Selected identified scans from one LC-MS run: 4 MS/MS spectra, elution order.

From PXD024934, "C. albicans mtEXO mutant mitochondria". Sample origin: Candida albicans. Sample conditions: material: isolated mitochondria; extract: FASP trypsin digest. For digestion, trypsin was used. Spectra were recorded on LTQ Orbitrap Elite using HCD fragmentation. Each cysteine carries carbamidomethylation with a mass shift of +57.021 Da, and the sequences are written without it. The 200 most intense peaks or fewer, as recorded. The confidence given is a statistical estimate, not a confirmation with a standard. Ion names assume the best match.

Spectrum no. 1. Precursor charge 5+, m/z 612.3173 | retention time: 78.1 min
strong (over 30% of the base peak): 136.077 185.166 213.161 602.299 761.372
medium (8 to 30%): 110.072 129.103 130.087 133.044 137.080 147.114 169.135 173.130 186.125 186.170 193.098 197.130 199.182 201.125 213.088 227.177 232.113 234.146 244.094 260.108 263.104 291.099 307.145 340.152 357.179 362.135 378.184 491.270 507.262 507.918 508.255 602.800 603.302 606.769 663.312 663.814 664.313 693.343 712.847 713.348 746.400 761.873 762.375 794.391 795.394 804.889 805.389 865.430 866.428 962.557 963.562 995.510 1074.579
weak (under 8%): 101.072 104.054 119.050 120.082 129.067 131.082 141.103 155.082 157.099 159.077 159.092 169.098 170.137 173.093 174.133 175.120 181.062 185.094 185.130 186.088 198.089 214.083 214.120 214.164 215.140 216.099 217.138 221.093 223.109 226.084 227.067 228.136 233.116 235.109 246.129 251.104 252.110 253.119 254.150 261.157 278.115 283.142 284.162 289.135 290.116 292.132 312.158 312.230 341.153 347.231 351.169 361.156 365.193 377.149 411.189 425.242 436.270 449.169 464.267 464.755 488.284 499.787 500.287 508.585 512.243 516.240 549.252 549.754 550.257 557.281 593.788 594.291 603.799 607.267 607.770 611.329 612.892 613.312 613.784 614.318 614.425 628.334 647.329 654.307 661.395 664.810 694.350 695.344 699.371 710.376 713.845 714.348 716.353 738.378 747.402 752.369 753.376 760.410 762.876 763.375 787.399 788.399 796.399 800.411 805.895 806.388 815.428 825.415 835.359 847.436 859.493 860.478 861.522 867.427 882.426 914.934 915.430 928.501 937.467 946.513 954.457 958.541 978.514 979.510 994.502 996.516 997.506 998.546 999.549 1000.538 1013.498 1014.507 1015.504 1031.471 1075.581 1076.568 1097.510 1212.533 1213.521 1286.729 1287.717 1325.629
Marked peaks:
147.114: y1+
307.145: y2+
378.184: y3+
491.270: y4+
699.371: y6+
800.411: y7+
937.467: y8+
1097.510: y9+
549.252: y9++
1212.533: y10+
606.769: y10++
663.312: y11++
712.847: y12++
761.372: y13++
507.918: y13+++
804.889: y14++
914.934: y16++
213.161: b2+
312.230: b3+
1286.729: b13+
129.103: y1-H2O+
130.087: y1-NH3+
289.135: y2-H2O+
290.116: y2-NH3+
361.156: y3-NH3+
654.307: y11-H2O++
752.369: y13-H2O++
760.410: b15-NH3++
185.166: a2+
129.067: internal AG
131.082: internal SA-CO
155.082: internal PG
157.099: internal SP-CO
159.077: internal SA
169.135: internal PV-CO
173.093: internal TA
173.130: internal IS-CO
185.094: internal SP
185.130: internal IA
186.088: internal GQ
193.098: internal GY-CO
197.130: internal PV
198.089: internal SAG-H2O
201.125: internal IS
216.099: internal SAG
221.093: internal GY
223.109: internal YS-CO
228.136: internal LN
251.104: internal YS
252.110: internal NH
283.142: internal PGQ
284.162: internal SPV
292.132: internal AGY
365.193: internal LNH
425.242: internal PVLD
464.267: internal VLNH
101.072: imm(Q)
110.072: imm(H)
133.044: imm(C(cam))
136.077: imm(Y)
137.080: imm(Y) M+1
170.137: internal PV-CO M+1
174.133: internal IS-CO M+1
186.170: a2+ M+1
214.164: b2+ M+1
508.255: y13+++ M+1
508.585: y13+++ M+2
549.754: y9++ M+1
550.257: y9++ M+2
607.267: y10++ M+1
607.770: y10++ M+2
663.814: y11++ M+1
664.313: y11++ M+2
664.810: y11++ M+3
713.348: y12++ M+1
713.845: y12++ M+2
714.348: y12++ M+3
761.873: y13++ M+1
762.375: y13++ M+2
762.876: y13++ M+3
805.389: y14++ M+1
805.895: y14++ M+2
915.430: y16++ M+1
Potential peptides:
  VIVLNHPGQISAGYSPVLDCHTAHIACK [99%]
Molecular formula: C134H213N39O39S2; Error: +5.8 ppm; Species: Candida albicans

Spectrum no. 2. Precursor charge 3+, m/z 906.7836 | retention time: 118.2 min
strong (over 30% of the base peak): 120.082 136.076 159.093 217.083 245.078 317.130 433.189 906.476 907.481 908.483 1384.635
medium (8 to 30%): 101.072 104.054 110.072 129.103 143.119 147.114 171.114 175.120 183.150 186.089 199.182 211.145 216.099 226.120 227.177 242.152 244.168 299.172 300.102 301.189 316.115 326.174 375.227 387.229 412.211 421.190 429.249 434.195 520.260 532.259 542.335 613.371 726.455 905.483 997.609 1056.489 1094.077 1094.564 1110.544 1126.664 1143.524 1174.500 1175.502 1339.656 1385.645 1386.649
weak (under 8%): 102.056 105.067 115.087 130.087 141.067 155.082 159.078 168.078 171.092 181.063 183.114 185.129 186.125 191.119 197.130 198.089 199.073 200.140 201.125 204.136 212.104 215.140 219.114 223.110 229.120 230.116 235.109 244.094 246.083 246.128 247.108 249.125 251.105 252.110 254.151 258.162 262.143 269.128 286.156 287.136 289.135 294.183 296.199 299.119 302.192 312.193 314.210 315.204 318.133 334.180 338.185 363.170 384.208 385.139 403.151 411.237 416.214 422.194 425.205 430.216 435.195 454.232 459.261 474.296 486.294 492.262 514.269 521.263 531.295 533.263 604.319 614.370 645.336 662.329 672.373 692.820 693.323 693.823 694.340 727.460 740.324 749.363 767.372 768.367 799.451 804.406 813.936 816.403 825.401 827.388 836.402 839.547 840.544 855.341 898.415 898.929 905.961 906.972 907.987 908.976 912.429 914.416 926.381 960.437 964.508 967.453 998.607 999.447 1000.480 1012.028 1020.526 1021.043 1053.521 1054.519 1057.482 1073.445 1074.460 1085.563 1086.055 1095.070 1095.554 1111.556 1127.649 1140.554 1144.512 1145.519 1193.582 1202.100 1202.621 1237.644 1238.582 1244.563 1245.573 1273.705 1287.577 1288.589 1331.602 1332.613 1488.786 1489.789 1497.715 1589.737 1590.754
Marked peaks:
147.114: y1+
244.168: y2+
301.189: y3+
429.249: y4+
542.335: y5+
613.371: y6+
726.455: y7+
839.547: y8+
997.609: y10+
1126.664: y11+
1020.526: y19++
1094.077: y20++
245.078: b2+
316.115: b3+
403.151: b4+
129.103: y1-H2O+
130.087: y1-NH3+
411.237: y4-H2O+
1012.028: y19-NH3++
1085.563: y20-NH3++
385.139: b4-H2O+
217.083: a2+
269.128: internal ASQ-H2O
287.136: internal ASQ
299.172: internal IQG
363.170: internal SQF
101.072: imm(Q)
102.056: imm(E)
110.072: imm(H)
120.082: imm(F)
246.083: b2+ M+1
302.192: y3+ M+1
614.370: y6+ M+1
727.460: y7+ M+1
840.544: y8+ M+1
998.607: y10+ M+1
Potential peptides:
  DEASQFNSVNHNTFEGTLLAIQGPK via the M+1 peak [90%]
Molecular formula: C118H181N33O41; Species: Candida albicans

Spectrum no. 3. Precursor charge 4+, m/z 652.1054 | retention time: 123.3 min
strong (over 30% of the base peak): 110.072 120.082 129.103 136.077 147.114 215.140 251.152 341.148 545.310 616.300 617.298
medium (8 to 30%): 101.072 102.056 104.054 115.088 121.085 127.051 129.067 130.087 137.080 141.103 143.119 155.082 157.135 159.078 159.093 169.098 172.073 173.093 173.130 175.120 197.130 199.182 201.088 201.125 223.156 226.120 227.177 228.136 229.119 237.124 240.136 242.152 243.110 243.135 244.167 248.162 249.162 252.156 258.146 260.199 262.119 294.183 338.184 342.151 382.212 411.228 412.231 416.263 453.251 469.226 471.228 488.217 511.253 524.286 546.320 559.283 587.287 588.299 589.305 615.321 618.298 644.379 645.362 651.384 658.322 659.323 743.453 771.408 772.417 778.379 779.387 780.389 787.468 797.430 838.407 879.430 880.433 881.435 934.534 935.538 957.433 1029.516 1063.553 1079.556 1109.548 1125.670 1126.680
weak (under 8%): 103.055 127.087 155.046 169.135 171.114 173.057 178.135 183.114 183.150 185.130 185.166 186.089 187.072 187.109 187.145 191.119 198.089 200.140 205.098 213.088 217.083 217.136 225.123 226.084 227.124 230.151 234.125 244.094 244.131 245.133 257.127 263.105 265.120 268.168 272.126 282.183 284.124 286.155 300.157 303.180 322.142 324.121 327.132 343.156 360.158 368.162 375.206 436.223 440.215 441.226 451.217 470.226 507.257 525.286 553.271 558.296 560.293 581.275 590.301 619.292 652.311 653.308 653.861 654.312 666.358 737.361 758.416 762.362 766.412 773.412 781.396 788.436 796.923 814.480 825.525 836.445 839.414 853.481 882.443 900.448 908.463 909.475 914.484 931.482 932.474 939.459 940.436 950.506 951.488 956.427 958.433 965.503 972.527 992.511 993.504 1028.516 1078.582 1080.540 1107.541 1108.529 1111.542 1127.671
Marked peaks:
175.120: y1+
303.180: y2+
416.263: y3+
545.310: y4+
644.379: y5+
743.453: y6+
814.480: y7+
1125.670: y10+
796.923: y14++
853.481: y15++
245.133: b2+
360.158: b3+
488.217: b4+
587.287: b5+
658.322: b6+
771.408: b7+
931.482: b17++
286.155: y2-NH3+
217.136: a2+
341.148: internal PDQ
440.215: internal PDQV
511.253: internal PDQVA
101.072: imm(Q)
102.056: imm(E)
110.072: imm(H)
120.082: imm(F)
121.085: imm(F) M+1
342.151: internal PDQ M+1
343.156: internal PDQ M+2
659.323: b6+ M+1
772.417: b7+ M+1
797.430: y14++ M+1
1126.680: y10+ M+1
Potential peptides:
  FPDQVAIQLNDTHPTLAVVELQR via the M+1 peak [95%]
Molecular formula: C116H186N32O36; Species: Candida albicans

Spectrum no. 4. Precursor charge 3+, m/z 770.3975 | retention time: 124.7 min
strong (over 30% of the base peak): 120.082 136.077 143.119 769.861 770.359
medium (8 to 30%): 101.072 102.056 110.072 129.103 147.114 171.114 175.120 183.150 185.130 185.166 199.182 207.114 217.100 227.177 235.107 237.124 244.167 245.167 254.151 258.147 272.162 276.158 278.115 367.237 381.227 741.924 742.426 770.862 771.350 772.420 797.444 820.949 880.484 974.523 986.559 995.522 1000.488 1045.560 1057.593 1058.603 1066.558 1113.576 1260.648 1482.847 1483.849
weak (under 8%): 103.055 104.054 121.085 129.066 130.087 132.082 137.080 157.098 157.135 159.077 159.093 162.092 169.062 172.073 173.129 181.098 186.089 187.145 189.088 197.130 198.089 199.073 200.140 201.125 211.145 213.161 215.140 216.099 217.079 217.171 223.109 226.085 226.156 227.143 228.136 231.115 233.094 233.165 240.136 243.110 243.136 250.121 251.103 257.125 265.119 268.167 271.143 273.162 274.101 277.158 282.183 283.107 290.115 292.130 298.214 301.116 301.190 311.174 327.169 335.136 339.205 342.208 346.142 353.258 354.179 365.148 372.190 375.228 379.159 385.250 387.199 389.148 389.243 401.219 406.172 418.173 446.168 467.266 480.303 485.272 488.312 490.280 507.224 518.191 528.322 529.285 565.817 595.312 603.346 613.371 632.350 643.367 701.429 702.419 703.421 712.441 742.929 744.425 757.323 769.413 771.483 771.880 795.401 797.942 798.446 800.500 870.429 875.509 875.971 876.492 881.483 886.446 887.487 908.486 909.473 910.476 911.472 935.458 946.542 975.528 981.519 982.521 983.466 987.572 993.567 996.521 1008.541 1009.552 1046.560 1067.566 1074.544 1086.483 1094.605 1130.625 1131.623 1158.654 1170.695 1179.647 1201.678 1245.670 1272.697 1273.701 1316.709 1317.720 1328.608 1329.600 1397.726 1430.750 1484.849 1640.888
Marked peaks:
147.114: y1+
276.158: y2+
389.243: y3+
880.484: y7+
993.567: y8+
1130.625: y9+
565.817: y9++
1201.678: y10+
1272.697: y11+
1482.847: y13+
741.924: y13++
887.487: y15++
235.107: b2+
129.103: y1-H2O+
130.087: y1-NH3+
258.147: y2-H2O+
797.444: y14-NH3++
217.100: b2-H2O+
346.142: b3-H2O+
518.191: b5-NH3+
207.114: a2+
282.183: internal PIA
283.107: internal EGN-H2O
301.116: internal EGN
335.136: internal GNY
339.205: internal QPI
406.172: internal NYQ
490.280: internal PIAAH
101.072: imm(Q)
102.056: imm(E)
110.072: imm(H)
120.082: imm(F)
136.077: imm(Y)
121.085: imm(F) M+1
137.080: imm(Y) M+1
277.158: y2+ M+1
742.426: y13++ M+1
742.929: y13++ M+2
797.942: y14-NH3++ M+1
798.446: y14-NH3++ M+2
881.483: y7+ M+1
1131.623: y9+ M+1
1273.701: y11+ M+1
1483.849: y13+ M+1
1484.849: y13+ M+2
Potential peptides:
  FSEGNYQPIAAHITNYLLEK via the M+1 peak [98%]
Molecular formula: C106H158N26O32; Species: Candida albicans